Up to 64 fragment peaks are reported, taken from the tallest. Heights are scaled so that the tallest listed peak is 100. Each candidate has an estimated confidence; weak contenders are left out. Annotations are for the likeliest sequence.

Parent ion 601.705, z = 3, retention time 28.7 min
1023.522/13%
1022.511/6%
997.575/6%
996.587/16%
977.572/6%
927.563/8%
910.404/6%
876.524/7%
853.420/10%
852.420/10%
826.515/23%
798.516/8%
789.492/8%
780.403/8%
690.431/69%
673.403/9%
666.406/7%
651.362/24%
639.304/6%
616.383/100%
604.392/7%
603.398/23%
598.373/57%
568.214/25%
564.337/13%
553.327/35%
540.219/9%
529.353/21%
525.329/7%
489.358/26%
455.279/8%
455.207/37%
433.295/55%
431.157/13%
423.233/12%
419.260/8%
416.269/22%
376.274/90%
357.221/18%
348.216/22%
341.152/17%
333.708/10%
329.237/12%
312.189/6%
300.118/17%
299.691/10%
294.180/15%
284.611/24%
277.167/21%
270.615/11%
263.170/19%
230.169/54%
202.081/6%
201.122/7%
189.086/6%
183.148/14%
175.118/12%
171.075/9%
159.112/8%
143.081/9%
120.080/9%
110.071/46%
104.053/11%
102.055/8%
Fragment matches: 376.274 [y1]; 489.358 [y2]; 603.398 [y3]; 690.431 [y4]; 789.492 [y5]; 876.524 [y6]; 977.572 [y7]; 329.237 [b1]; 416.269 [b2]; 529.353 [b3]; 616.383 [b4]; 826.515 [b6]; 927.563 [b7]; 673.403 [y4-NH3]; 598.373 [b4-H2O]; 996.587 [b8-H2O]; 171.075 [int(TS-H2O)]; 189.086 [int(TS)]; 201.122 [int(SL)]; 202.081 [int(SN)]; 294.180 [int(PIT-H2O)]; 312.189 [int(PIT)]; 230.169 [cleaved tag]
ID: (tmt)-VSLSPITSVSNIK(tmt)
Posterior probability: 0.99
Mods: a TMT 6/10/11-plex tag on the N-terminus and a TMT 6/10/11-plex tag on K13; Molecular formula: C75[13C]8H145N17[15N]2O24; Calculated monoisotopic mass: 1802.0919 Da; Share of listed intensity explained: 49%; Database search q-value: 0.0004; Source protein: Ubiquitin-associated protein 1 (UBAP1, A0A8V0YET8); Residues: 254-266; Stretches of unproven order: P5-I6
Looks chimeric with: (tmt)-VSHLLGINVTDFTR (3+, m/z 601.01): 175.118 [y1]; 423.233 [y3]; 553.327 [b3]; 639.304 [y5]; 666.406 [b4]; 852.420 [y7]

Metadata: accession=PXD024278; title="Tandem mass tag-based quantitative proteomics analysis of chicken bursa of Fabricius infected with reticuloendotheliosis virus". Sample from Gallus gallus. Conditions of this sample: strain: specific-pathogen-free chicken; material: bursa of Fabricius; fraction: 5. Proteins were cut into peptides with trypsin. Instrument: Q Exactive Plus, HCD.